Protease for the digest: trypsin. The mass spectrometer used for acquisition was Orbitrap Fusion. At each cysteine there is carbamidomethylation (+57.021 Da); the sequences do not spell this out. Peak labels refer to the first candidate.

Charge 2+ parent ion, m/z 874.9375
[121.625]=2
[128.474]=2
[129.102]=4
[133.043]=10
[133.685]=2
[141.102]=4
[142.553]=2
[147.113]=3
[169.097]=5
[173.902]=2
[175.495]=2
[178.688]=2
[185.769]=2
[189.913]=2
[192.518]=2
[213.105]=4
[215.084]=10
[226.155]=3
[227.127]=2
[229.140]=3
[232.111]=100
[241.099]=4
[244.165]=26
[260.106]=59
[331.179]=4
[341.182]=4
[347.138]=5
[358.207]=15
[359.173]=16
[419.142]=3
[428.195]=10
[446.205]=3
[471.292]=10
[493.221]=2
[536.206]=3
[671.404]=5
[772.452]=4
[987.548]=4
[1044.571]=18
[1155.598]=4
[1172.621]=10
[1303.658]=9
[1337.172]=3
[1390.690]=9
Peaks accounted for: 147.11 (y1 +K), 244.17 (y2 +P), 358.21 (y3 +N), 471.29 (y4 +I), 671.40 (y6 +SI), 772.45 (y7 +T), 987.55 (y9 +NT), 1044.57 (y10 +G), 1172.62 (y11 +Q), 1303.66 (y12 +M), 1390.69 (y13 +S), 260.11 (b2 +CV), 359.17 (b3 +V), 446.21 (b4 +S), 129.10 (y1-H2O), 226.16 (y2-H2O), 341.18 (y3-NH3), 1155.60 (y11-NH3), 428.20 (b4-H2O), 133.04 (a1), 232.11 (a2), 331.18 (a3), 347.14 (int SMQ)
Likeliest peptide: CVVSMQGNTTSIINPK, 0.99
PTMs: only the fixed ones; Calculated monoisotopic mass: 1747.8597 Da; Precursor error: +0.4 ppm; Explained intensity: 84%; From protein: Kinesin-like protein KIF1C (KIF1C, O43896); Location: 26-41